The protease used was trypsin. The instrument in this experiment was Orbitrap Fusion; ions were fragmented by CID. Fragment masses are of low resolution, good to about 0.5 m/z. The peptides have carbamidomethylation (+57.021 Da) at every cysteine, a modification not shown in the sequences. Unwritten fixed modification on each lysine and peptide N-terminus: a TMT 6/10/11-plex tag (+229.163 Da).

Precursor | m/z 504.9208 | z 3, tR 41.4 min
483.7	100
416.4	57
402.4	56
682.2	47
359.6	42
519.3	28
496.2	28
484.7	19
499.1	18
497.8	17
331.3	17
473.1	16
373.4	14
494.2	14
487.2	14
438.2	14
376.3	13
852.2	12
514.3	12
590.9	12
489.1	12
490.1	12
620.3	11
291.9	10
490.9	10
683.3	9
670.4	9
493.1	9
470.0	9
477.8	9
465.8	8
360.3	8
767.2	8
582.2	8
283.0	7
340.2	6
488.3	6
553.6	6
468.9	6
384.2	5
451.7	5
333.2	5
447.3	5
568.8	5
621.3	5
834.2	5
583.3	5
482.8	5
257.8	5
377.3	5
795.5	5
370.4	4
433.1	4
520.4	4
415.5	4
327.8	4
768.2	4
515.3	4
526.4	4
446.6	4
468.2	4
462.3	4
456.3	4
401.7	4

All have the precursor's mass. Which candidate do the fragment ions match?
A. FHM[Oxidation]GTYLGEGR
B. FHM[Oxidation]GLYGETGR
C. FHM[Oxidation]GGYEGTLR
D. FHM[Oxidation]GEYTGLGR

Answer: B
b and y ions with a match: 8 for A, 16 for B, 10 for C and 10 for D.

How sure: firm
Fragment matches:
331.3 b3++
333.2 y3
359.6 b4++
416.4 b5++
496.2 b2-H2O
497.8 b6++
499.1 precursor-H2O+++
514.3 b2
515.3 b2 isotope
519.3 y5
520.4 y5 isotope
526.4 b7++
568.8 y10++
590.9 b8++
682.2 y6
683.3 y6 isotope
795.5 y7
852.2 y8